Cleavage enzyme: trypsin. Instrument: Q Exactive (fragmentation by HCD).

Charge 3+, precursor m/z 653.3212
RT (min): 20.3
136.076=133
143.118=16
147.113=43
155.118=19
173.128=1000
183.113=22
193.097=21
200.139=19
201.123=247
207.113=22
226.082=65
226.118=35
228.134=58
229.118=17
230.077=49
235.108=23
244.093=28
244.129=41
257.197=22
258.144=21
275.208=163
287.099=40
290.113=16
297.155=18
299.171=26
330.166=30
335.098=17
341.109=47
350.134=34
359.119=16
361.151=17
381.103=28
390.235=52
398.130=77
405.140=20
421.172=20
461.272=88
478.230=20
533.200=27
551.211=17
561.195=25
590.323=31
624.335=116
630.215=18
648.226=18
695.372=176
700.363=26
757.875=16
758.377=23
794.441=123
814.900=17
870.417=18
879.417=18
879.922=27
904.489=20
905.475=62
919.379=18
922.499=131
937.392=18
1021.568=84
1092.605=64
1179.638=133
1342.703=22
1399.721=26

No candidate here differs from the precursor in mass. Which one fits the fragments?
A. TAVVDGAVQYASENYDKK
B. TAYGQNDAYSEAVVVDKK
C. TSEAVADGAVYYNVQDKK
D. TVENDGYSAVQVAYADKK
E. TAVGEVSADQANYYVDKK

Final answer: D, TVENDGYSAVQVAYADKK. The b and y ion matches total 3 for A, 3 for B, 3 for C, 21 for D and 3 for E.

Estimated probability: 99%
Interpreted peaks:
136.076  Y immonium
147.113  y1
173.128  a2
183.113  b2-H2O
200.139  internal VQ-CO
201.123  b2
207.113  internal AY-CO
226.082  internal EN-H2O
228.134  internal VQ
229.118  internal VE
230.077  internal ND
235.108  internal AY
244.093  internal EN
244.129  internal DK
257.197  y2-H2O
258.144  internal SAV
275.208  y2
287.099  internal NDG
299.171  internal AVQ
330.166  b3
341.109  internal END-H2O
350.134  internal YAD
359.119  internal END
390.235  y3
421.172  internal AYAD
461.272  y4
478.230  internal YADK
590.323  y11++
624.335  y5
695.372  y6
700.363  y13++
757.875  y14++
758.377  y14++ M+1
794.441  y7
814.900  y15++
870.417  y16-H2O++
879.417  y16++
879.922  y16++ M+1
904.489  y8-H2O
905.475  y8-NH3
919.379  b9-H2O
922.499  y8
937.392  b9
1021.568  y9
1092.605  y10
1179.638  y11
1342.703  y12
1399.721  y13